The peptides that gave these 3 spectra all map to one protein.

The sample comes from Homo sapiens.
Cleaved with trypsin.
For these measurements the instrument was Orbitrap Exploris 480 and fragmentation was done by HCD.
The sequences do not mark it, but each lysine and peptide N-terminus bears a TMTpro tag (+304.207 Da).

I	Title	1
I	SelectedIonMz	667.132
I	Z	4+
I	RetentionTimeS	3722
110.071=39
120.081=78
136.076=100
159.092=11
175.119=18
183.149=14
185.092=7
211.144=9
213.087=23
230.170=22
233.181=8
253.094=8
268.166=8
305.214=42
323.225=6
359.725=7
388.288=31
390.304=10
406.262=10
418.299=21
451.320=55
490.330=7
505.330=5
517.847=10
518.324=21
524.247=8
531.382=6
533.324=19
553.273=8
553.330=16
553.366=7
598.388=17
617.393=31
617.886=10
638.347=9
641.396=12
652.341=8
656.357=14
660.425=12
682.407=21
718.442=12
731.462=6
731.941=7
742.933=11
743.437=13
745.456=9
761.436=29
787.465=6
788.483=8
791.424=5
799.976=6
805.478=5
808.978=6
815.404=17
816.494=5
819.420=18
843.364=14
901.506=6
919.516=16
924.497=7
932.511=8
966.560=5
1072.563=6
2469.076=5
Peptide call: IDIDYQKLHDAFFK [0.99]
Ion assignments: 110.071 (H immonium), 120.081 (F immonium), 136.076 (Y immonium), 253.094 (HD internal), 305.214 (whole tag), 390.304 (a1), 418.299 (b1), 451.320 (y1), 505.330 (a2), 533.324 (b2), 598.388 (y2), 742.933 (b7++), 743.437 (b7++ isotope), 745.456 (y3), 761.436 (b4), 816.494 (y4), 924.497 (b5)

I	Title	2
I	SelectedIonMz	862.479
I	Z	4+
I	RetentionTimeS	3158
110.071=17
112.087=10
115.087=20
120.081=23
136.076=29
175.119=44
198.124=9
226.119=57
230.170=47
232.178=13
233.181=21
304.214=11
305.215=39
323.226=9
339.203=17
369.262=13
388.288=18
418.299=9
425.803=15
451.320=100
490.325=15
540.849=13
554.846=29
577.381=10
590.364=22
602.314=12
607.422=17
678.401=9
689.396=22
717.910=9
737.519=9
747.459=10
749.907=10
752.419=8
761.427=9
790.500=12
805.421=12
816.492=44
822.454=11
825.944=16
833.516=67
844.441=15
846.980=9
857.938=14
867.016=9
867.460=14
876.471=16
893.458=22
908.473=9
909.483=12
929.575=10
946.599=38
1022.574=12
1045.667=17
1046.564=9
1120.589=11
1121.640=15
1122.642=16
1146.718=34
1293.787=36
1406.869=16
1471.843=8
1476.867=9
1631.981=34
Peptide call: KIEEAM[Oxidation]DGSETPQLFTVLPEKR [0.99]
Ion assignments: 112.087 (R-NH3 immonium), 120.081 (F immonium), 175.119 (y1), 198.124 (PQ-CO internal), 226.119 (PQ internal), 304.214 (y2++), 305.215 (whole tag), 339.203 (PQL internal), 369.262 (b1++), 425.803 (b2++), 490.325 (b3++), 554.846 (b4++), 590.364 (b5++), 607.422 (y2), 737.519 (b1), 749.907 (b8++), 816.492 (y11++), 833.516 (y4), 857.938 (b10++), 867.016 (y12++), 908.473 (b11++), 929.575 (y5-NH3), 946.599 (y5), 1045.667 (y6), 1146.718 (y7), 1293.787 (y8), 1406.869 (y9), 1631.981 (y11)

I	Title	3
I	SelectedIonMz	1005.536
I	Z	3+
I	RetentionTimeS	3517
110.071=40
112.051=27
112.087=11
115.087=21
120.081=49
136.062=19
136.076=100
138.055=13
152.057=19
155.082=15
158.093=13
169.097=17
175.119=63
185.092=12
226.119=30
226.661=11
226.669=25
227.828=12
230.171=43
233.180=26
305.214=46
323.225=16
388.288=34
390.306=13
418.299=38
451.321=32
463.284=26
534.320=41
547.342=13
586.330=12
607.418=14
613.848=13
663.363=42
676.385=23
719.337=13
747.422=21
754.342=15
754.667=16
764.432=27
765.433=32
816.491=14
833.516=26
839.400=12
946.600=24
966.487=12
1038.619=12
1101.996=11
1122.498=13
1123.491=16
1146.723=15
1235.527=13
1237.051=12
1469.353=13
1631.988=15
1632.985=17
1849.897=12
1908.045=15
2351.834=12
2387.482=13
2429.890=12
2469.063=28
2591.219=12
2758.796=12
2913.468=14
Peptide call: IEEAM[Oxidation]DGSETPQLFTVLPEKR [0.99]
Ion assignments: 112.087 (R-NH3 immonium), 120.081 (F immonium), 158.093 (y1-NH3), 175.119 (y1), 305.214 (whole tag), 390.306 (a1), 418.299 (b1), 547.342 (b2), 607.418 (y2), 676.385 (b3), 747.422 (b4), 816.491 (y11++), 833.516 (y4), 946.600 (y5), 1146.723 (y7), 1631.988 (y11), 1632.985 (y11 isotope)

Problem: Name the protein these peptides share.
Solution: Splicing factor 3B subunit 2 (SF3B2, Q13435).

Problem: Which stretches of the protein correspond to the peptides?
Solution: IDIDYQKLHDAFFK (564-577), KIEEAMDGSETPQLFTVLPEKR (770-791), IEEAMDGSETPQLFTVLPEKR (771-791).

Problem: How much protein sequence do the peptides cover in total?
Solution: The peptides include 36 of the 895 residues of the protein (4%).